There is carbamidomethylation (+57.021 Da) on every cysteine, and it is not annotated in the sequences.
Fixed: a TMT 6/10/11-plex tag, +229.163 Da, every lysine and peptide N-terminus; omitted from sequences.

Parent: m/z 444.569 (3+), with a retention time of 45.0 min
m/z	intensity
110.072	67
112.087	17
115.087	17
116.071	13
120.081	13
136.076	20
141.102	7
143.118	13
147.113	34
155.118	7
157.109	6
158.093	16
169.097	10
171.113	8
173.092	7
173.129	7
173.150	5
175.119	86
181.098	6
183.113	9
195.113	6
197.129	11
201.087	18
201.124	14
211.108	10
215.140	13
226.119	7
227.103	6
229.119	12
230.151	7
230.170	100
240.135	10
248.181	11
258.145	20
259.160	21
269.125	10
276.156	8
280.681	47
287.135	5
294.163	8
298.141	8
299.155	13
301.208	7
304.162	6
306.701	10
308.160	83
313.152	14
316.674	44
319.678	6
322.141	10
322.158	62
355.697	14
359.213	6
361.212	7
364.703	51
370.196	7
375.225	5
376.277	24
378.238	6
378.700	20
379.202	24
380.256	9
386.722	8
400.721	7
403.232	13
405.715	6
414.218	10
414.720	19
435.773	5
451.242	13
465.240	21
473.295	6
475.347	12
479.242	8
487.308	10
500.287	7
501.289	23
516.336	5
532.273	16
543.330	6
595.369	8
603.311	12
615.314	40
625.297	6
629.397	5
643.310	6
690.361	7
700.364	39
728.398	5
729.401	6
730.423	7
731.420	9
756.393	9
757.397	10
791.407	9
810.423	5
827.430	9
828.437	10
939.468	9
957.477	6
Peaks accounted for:
175.119,y(1)
304.162,y(2)
403.232,y(3)
532.273,y(4)
603.311,y(5)
700.364,y(6)
361.212,b(1)
259.160,b(2)++
316.674,b(3)++
729.401,b(4)
400.721,b(5)++
465.240,b(6)++
157.109,y(1)-H2O
158.093,y(1)-NH3
287.135,y(2)-NH3
500.287,b(2)-NH3
615.314,b(3)-NH3
308.160,b(3)-NH3++
298.141,int. PAE
112.087,imm. R-NH3
230.170,intact tag
Best match: MRDPAEVER
Match confidence: 99%
Molecular formula: C52[13C]4H95N16[15N]O18S | Explained intensity: 36% | Bonds covered: 8 of 8 | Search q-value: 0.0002 | Protein match: 7-methylguanosine phosphate-specific 5'-nucleotidase (cN-IIIB, Q9W197) | Location: 29-37 | Organism: Drosophila melanogaster | Order taken from the database: none

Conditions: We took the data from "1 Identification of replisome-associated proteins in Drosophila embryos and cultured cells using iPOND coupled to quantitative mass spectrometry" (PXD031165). The specimen is from Drosophila melanogaster. Recorded for this sample: extract: iPOND streptavidin pull-down of EdU-labelled nascent chromatin; multiplexed conditions: EdU pulse and thymidine chase replicates. Peptides were generated by digestion with trypsin. Peptides were fragmented with HCD.